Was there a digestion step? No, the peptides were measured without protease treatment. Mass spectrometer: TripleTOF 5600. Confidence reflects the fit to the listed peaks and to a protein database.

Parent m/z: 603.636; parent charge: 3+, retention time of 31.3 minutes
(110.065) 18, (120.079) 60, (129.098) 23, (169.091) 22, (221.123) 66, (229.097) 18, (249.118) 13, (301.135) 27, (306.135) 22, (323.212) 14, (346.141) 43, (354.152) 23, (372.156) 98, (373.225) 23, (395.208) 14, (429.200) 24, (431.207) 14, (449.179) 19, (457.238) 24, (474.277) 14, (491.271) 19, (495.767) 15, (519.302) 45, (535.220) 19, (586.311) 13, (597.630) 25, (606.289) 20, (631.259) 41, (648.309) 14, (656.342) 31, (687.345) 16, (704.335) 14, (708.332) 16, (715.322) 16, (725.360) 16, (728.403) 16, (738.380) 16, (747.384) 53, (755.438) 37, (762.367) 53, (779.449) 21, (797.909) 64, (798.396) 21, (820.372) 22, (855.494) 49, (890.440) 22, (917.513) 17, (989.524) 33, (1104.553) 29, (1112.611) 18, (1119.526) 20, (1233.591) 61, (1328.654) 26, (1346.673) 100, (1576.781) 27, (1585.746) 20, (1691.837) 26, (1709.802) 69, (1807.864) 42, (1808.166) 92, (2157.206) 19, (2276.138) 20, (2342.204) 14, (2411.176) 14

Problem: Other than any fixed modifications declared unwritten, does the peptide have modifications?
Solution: Modifications to report: none.

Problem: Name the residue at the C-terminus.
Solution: Residue: glutamate (E).

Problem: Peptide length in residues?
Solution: A total of 15 residues.

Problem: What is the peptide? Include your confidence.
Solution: VDTFLEDVKNLYHSE
How sure: 99%

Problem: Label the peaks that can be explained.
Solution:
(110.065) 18 ?, (120.079) 60 imm(F), (129.098) 23 ?, (169.091) 22 ?, (221.123) 66 ?, (229.097) 18 ?, (249.118) 13 ?, (301.135) 27 internal YH, (306.135) 22 ?, (323.212) 14 ?, (346.141) 43 ?, (354.152) 23 y3-H2O, (372.156) 98 y3, (373.225) 23 ?, (395.208) 14 ?, (429.200) 24 ?, (431.207) 14 ?, (449.179) 19 ?, (457.238) 24 internal LEDV, (474.277) 14 ?, (491.271) 19 ?, (495.767) 15 ?, (519.302) 45 internal KNLY, (535.220) 19 y4, (586.311) 13 ?, (597.630) 25 precursor-H2O^3, (606.289) 20 ?, (631.259) 41 ?, (648.309) 14 y5, (656.342) 31 ?, (687.345) 16 b6-H2O, (704.335) 14 ?, (708.332) 16 ?, (715.322) 16 ?, (725.360) 16 ?, (728.403) 16 ?, (738.380) 16 y12-H2O^2, (747.384) 53 y12^2, (755.438) 37 ?, (762.367) 53 y6, (779.449) 21 ?, (797.909) 64 y13^2, (798.396) 21 ?, (820.372) 22 b7, (855.494) 49 ?, (890.440) 22 y7, (917.513) 17 ?, (989.524) 33 y8, (1104.553) 29 y9, (1112.611) 18 ?, (1119.526) 20 ?, (1233.591) 61 y10, (1328.654) 26 y11-H2O, (1346.673) 100 y11, (1576.781) 27 y13-H2O, (1585.746) 20 ?, (1691.837) 26 y14-H2O, (1709.802) 69 y14, (1807.864) 42 ?, (1808.166) 92 ?, (2157.206) 19 ?, (2276.138) 20 ?, (2342.204) 14 ?, (2411.176) 14 ?